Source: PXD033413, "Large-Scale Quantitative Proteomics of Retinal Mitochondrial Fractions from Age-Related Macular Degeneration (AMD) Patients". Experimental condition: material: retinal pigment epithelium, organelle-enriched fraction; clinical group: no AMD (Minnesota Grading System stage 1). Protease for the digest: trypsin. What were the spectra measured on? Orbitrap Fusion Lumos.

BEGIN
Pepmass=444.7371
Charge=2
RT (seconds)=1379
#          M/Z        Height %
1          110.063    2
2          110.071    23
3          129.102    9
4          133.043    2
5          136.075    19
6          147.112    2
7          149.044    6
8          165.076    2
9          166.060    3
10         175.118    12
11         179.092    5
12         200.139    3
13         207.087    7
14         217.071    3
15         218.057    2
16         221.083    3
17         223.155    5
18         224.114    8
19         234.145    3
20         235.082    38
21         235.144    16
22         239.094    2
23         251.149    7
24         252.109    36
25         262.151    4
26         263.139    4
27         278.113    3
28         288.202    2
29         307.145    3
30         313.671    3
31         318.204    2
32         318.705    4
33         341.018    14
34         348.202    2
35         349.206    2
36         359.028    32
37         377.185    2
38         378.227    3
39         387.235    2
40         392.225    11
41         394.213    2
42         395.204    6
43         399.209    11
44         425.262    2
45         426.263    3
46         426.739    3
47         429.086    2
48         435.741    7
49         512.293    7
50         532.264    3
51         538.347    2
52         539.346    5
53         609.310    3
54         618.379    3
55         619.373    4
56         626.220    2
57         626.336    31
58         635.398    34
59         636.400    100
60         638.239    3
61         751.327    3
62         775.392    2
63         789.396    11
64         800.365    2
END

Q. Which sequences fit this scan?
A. VYNIHSR
Confidence: 99%

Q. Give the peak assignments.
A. 110.07 is immonium H, 136.08 is immonium Y, 175.12 is y1, 235.14 is a2, 262.15 is y2, 263.14 is b2, 313.67 is y5^2+, 377.19 is b3, 395.20 is y6^2+, 399.21 is y3, 512.29 is y4, 609.31 is b5-H2O, 626.34 is y5, 789.40 is y6

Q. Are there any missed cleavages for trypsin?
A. Missed sites: 0.

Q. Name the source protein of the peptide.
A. Membrane protein BRI3 (BRI3, O95415), residues 56 to 62.